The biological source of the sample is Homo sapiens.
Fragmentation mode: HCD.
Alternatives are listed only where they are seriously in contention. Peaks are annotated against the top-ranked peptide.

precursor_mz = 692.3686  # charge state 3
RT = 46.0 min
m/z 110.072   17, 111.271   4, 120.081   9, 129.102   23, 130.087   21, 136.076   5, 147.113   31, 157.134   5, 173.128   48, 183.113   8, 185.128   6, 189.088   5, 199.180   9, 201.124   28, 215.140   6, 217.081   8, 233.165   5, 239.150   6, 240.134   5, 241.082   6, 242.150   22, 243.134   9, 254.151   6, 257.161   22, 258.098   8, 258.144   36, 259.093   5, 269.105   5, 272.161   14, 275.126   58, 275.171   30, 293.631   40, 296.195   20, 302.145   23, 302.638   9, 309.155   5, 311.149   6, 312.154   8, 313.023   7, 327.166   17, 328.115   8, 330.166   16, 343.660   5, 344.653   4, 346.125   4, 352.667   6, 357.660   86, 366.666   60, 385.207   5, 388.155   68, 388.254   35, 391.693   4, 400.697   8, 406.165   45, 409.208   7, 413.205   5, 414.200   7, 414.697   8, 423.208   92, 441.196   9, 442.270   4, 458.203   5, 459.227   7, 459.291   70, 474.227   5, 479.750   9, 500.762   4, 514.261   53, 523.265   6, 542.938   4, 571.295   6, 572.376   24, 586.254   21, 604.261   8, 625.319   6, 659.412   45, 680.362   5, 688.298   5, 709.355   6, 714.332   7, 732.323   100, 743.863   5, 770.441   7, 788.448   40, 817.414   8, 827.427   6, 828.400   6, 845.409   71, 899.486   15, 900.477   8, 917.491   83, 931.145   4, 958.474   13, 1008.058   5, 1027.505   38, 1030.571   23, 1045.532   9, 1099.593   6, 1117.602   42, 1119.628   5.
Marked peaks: {"imm H": 110.072, "y1-H2O": 129.102, "y1-NH3": 130.087, "y1": 147.113, "int LA-CO": 157.134, "int LS-CO": 173.128, "int LS-H2O": 183.113, "int LA": 185.128, "int ES-CO": 189.088, "int LS": 201.124, "int IE-CO": 215.140, "int ES": 217.081, "int EE-H2O": 241.082, "int QL": 242.150, "int IE": 243.134, "int SLA-H2O": 254.151, "y2-H2O": 257.161, "y2-NH3": 258.144, "int EE": 259.093, "int HM": 269.105, "int SLA": 272.161, "b2": 275.126, "y2": 275.171, "b5-H2O²⁺": 293.631, "b5²⁺": 302.638, "int PTQ-H2O": 309.155, "int SIE-H2O": 312.154, "int PTQ": 327.166, "int EES-H2O": 328.115, "int SIE": 330.166, "int EES": 346.125, "b6-H2O²⁺": 357.660, "b6²⁺": 366.666, "b3-H2O": 388.155, "y3": 388.254, "b3": 406.165, "b7-H2O²⁺": 414.200, "b7-NH3²⁺": 414.697, "b7²⁺": 423.208, "y4-NH3": 442.270, "int MPTQ": 458.203, "y4": 459.291, "b8²⁺": 479.750, "b9-H2O²⁺": 514.261, "b9²⁺": 523.265, "b10-NH3²⁺": 571.295, "y5": 572.376, "b5-H2O": 586.254, "b5": 604.261, "y6": 659.412, "b6": 732.323, "y7-H2O": 770.441, "y7": 788.448, "a7": 817.414, "b7": 845.409, "y8-H2O": 899.486, "y8-NH3": 900.477, "y8": 917.491, "b9-H2O": 1027.505, "y9": 1030.571, "b9": 1045.532, "y10-H2O": 1099.593, "y10": 1117.602}
Match: HHMPTQLLSIEESLALQK
Certainty: high, 99%
Elemental formula: C91H151N25O28S; Bond coverage: 15 of 17; From protein: DNA-directed RNA polymerase II subunit GRINL1A (POLR2M, P0CAP2); Neutral mass: 2074.084 Da